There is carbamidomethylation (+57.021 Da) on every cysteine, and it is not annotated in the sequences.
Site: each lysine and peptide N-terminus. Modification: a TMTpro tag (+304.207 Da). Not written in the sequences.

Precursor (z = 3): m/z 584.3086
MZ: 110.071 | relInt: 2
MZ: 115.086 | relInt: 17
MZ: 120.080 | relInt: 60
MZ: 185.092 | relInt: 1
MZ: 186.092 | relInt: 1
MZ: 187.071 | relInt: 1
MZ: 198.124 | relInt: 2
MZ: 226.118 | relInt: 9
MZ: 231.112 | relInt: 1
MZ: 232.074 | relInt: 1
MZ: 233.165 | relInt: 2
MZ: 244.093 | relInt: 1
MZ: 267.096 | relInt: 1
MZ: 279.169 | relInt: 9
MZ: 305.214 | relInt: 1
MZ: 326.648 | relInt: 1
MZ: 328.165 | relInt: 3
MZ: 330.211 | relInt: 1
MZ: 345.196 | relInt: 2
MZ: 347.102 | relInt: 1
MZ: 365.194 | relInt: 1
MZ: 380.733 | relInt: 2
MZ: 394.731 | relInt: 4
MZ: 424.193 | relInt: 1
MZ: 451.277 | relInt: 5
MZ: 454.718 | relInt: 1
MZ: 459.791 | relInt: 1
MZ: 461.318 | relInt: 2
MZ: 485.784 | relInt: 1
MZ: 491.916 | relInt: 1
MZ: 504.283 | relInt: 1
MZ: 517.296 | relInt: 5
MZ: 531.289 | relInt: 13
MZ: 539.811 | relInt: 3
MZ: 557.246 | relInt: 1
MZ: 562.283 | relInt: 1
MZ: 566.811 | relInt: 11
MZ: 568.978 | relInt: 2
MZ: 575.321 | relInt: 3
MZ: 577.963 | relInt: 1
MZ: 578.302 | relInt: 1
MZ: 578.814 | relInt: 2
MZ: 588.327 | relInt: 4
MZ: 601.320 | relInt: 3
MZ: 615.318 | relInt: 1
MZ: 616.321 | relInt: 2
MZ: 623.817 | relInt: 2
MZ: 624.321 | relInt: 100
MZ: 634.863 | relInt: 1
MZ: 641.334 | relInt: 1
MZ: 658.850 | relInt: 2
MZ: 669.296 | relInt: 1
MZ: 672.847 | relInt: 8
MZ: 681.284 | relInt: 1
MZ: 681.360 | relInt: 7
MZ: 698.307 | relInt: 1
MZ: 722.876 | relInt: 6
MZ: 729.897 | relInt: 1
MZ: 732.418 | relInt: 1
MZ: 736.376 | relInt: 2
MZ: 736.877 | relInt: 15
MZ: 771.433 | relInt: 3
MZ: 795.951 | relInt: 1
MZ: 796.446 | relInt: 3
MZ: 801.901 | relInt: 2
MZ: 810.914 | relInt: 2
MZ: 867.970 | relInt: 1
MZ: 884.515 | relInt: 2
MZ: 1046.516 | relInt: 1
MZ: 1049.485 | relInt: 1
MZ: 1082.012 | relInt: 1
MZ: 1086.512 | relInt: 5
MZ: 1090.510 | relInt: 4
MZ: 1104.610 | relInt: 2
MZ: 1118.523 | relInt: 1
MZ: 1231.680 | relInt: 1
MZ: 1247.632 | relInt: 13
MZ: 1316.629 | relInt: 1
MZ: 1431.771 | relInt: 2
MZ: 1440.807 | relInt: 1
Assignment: RPTEICADPQFI (near certain, 99%)
Chemical formula: C71[13C]7H124N18[15N]2O23S
Cleavages seen: 9 of 11
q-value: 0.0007
Source protein: Calpain-2 catalytic subunit (CAPN2, P17655)
Peak assignments: 624.321 b8 2+, 120.080 imm F, 736.877 b10 2+, 1247.632 b8, 531.289 b6 2+, 566.811 b7 2+, 226.118 internal PQ, 279.169 y2, 672.847 b9 2+, 451.277 b5 2+, 394.731 b4 2+, 771.433 b4-NH3, 198.124 internal PQ-CO, 461.318 b1, 801.901 b11-NH3 2+, 884.515 b5-NH3, 578.302 p-H2O 3+, 305.214 intact tag, 187.071 internal AD, 615.318 b8-H2O 2+, 504.283 y4, 330.211 b3 2+, 232.074 internal CA, 347.102 internal CAD

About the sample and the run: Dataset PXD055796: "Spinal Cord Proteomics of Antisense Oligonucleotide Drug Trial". The sample analysed here came from Homo sapiens. The sample: run type: fraction series; material: spinal cord tissue; extract: high-pH reversed-phase peptide fraction; fraction: 62. Proteins were proteolysed with trypsin. Acquired on Orbitrap Astral with HCD.